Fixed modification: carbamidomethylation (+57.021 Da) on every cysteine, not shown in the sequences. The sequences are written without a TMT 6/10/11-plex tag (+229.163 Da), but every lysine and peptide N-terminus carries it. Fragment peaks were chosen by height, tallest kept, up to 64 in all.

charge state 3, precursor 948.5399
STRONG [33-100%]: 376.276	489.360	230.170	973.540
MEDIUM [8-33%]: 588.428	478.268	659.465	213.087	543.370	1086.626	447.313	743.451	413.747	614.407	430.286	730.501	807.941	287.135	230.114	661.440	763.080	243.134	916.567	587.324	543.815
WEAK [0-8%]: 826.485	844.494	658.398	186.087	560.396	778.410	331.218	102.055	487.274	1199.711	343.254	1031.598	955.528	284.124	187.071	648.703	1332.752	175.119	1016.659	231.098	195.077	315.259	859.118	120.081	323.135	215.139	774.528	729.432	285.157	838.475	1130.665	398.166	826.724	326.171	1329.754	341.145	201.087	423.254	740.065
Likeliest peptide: TVIAETEILETQGVVDGEAAVLK - very high
Intensity explained: 70% | Backbone bonds with an ion: 17 of 22 | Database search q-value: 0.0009 | Source protein: EH domain-binding protein 1-like protein 1 (Ehbp1l1, Q99MS7) | Location: 662-684 | Organism: Mus musculus | Observed mass: 2842.598 Da | Order not fixed by the main ion series: E10-V14, G17-E18
Fragment ions: {"immonium E": 102.055, "QG internal": 186.087, "GE internal": 187.071, "AE internal": 201.087, "ET-H2O internal": 213.087, "EI-CO internal": 215.139, "TQ internal": 230.114, "whole tag": 230.170, "ET internal": 231.098, "EI internal": 243.134, "QGV internal": 285.157, "TQG internal": 287.135, "b1": 331.218, "y1": 376.276, "b2": 430.286, "y2": 489.360, "b3": 543.370, "y3": 588.428, "b4": 614.407, "y4": 659.465, "y5": 730.501, "b5": 743.451, "b6-H2O": 826.485, "b6": 844.494, "y7": 916.567, "b7-H2O": 955.528, "b7": 973.540, "y8": 1031.598, "b8": 1086.626, "y9": 1130.665, "b9": 1199.711}

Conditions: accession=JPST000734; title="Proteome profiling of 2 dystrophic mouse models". The specimen is from Mus musculus. Recorded for this sample: strain: C57BL/6 background; material: tibialis anterior muscle; health: mixed: healthy and Duchenne muscular dystrophy models; time: 16 weeks of age; multiplexed genotypes: wild type, mdx, mdx52 (3 mice each); fraction: IEF fraction 14. Proteins were subjected to digestion with trypsin. Recorded with HCD fragmentation (instrument: Q Exactive).